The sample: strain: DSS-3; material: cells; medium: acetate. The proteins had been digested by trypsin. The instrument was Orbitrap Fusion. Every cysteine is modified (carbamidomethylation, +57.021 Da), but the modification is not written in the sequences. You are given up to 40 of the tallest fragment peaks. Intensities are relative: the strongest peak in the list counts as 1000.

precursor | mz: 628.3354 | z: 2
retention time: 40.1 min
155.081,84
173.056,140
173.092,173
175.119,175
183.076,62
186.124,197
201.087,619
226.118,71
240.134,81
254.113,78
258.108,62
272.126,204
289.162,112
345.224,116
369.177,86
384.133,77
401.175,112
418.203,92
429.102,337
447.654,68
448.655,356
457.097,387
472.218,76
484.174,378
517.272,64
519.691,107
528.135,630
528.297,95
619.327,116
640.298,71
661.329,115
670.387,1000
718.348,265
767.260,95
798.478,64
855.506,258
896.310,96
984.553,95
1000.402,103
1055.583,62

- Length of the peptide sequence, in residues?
  Number of residues: 12.

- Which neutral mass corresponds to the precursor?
  (m/z − 1.00728) × 2 = 1254.656 Da.

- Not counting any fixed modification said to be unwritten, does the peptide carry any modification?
  No.

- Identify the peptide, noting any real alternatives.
  1. EAAEGKPVEIGR (confidence 0.99)

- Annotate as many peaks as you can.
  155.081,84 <none>
173.056,140 <none>
173.092,173 <a2>
175.119,175 <y1>
183.076,62 <b2-H2O>
186.124,197 <int(GK)>
201.087,619 <b2>
226.118,71 <none>
240.134,81 <none>
254.113,78 <b3-H2O>
258.108,62 <int(AEG)>
272.126,204 <b3>
289.162,112 <none>
345.224,116 <y3>
369.177,86 <none>
384.133,77 <none>
401.175,112 <none>
418.203,92 <none>
429.102,337 <none>
447.654,68 <none>
448.655,356 <none>
457.097,387 <none>
472.218,76 <none>
484.174,378 <none>
517.272,64 <none>
519.691,107 <none>
528.135,630 <none>
528.297,95 <y10++>
619.327,116 <prec-H2O++>
640.298,71 <none>
661.329,115 <none>
670.387,1000 <y6>
718.348,265 <none>
767.260,95 <none>
798.478,64 <y7>
855.506,258 <y8>
896.310,96 <none>
984.553,95 <y9>
1000.402,103 <none>
1055.583,62 <y10>
Likely also present: DGANQRQDDYGGSVENR [z=3] - b2 173.056, y2 289.162, y3 418.203, y4 517.272, y6 661.329, y7 718.348, b9 1000.402